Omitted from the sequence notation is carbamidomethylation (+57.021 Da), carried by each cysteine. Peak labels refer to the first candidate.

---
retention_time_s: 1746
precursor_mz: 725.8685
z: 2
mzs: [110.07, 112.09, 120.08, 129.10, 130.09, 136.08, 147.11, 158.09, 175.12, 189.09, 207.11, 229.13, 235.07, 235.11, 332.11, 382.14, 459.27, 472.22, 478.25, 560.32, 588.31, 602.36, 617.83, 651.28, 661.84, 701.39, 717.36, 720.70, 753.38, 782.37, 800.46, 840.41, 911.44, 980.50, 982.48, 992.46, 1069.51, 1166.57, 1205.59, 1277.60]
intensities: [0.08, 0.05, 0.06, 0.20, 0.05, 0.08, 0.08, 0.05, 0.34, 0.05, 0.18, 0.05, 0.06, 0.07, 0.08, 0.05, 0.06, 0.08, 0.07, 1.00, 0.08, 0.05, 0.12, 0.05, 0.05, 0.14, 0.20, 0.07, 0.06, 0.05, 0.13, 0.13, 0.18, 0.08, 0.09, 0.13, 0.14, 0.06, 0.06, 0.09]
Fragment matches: 175.12 y1, 459.27 y4, 588.31 y5, 701.39 y6, 800.46 y7, 560.32 y9^2, 617.83 y10^2, 332.11 b3, 651.28 b5, 992.46 b8, 1205.59 b10, 158.09 y1-NH3, 229.13 y2-NH3, 189.09 a2, 717.36 precursor-NH3^2, 112.09 R-NH3 immonium, 136.08 Y immonium
Putative peptide: SEDYRVIEVNAR
How sure: high, 99%
PTMs: none; Calculated mass: 1449.7212 Da; Precursor mass error: +0.9 ppm; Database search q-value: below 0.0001; Order not shown by the fragments: S1-E2, Y4-R5, V9-N10
Probable second peptide in the scan: SFM[Oxidation]SAASFQETTK, charge 2, m/z 725.83; its peaks: 147.11 y1, 235.11 b2, 382.14 b3, 478.25 y4, 753.38 y6, 840.41 y7, 911.44 y8, 982.48 y9, 1069.51 y10

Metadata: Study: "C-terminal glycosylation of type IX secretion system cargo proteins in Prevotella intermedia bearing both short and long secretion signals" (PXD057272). This one is from Prevotella intermedia ATCC 25611 = DSM 20706. Sample conditions: strain: ATCC 25611; medium: brain-heart infusion and tryptic soy broth with hemin, vitamin K and cysteine; time: 24 h growth. The proteins were cleaved with trypsin. Recorded on Orbitrap Fusion Lumos.